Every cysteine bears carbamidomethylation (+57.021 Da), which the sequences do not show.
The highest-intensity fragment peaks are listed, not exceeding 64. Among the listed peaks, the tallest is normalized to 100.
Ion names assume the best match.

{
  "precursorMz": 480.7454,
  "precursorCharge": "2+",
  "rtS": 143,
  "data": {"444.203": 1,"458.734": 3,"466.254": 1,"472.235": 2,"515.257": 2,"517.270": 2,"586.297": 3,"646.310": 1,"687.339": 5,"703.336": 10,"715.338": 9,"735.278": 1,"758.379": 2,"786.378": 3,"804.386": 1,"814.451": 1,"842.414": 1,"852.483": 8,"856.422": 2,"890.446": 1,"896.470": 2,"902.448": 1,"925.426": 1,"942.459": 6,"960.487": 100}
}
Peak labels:
517.27	y5
646.31	y6
703.34	y7
515.26	b5
586.30	b6
715.34	b7
786.38	b8
842.41	y8-NH3
687.34	a7
758.38	a8
472.24	prec-NH3++
960.49	prec
Proposed sequence: TRGEAAEAR (99%)
Molecular formula: C37H65N15O15 | Calculated monoisotopic mass: 959.4785 Da | Share of listed intensity explained: 82% | Precursor neutral mass: 959.476 Da | Order not shown by the fragments: T1-R2

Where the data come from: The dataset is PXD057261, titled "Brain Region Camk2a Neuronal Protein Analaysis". Sample origin: Mus musculus. Conditions of this sample: extract: BONCAT-labelled protein enrichment (DBCO beads). Digest: trypsin. Note that the instrument was timsTOF Pro.